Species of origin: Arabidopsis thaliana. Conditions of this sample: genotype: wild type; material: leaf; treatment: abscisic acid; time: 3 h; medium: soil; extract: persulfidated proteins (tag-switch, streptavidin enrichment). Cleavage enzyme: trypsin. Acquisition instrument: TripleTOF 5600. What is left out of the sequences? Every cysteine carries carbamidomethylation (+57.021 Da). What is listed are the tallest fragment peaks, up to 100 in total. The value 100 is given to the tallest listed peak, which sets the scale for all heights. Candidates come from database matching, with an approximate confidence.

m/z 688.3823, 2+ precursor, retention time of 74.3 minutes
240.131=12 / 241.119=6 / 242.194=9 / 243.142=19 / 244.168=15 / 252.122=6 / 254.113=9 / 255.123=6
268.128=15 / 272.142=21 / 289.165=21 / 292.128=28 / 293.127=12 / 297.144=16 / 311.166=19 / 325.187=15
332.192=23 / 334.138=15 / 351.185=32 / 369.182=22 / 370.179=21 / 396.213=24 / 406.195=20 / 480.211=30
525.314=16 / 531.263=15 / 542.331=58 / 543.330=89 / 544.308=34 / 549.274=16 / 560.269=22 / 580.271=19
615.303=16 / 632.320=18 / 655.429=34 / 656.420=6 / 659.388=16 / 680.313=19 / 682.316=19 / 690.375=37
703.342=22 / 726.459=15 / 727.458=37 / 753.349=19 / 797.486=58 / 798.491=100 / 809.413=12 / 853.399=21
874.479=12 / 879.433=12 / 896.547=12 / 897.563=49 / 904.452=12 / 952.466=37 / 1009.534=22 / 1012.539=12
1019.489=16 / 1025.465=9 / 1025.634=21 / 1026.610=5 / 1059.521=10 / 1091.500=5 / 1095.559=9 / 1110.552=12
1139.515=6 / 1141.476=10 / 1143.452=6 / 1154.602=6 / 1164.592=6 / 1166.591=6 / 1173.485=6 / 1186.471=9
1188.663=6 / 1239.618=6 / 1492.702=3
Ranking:
1. STYQVAALPLNAK, 90%
Modified residues: none
Mass error: -0.5 ppm
Matched intensity: 16%
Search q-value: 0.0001
Measured neutral mass: 1374.750 Da
Stretches of unproven order: S1-Q4, A7-L8, P9-L10, N11-K13
Peak assignments: 797.486 is y8 | 542.331 is y5 | 480.211 is b4 | 332.192 is y3 | 703.342 is b7-H2O | 726.459 is y7 | 334.138 is b3-H2O | 896.547 is y9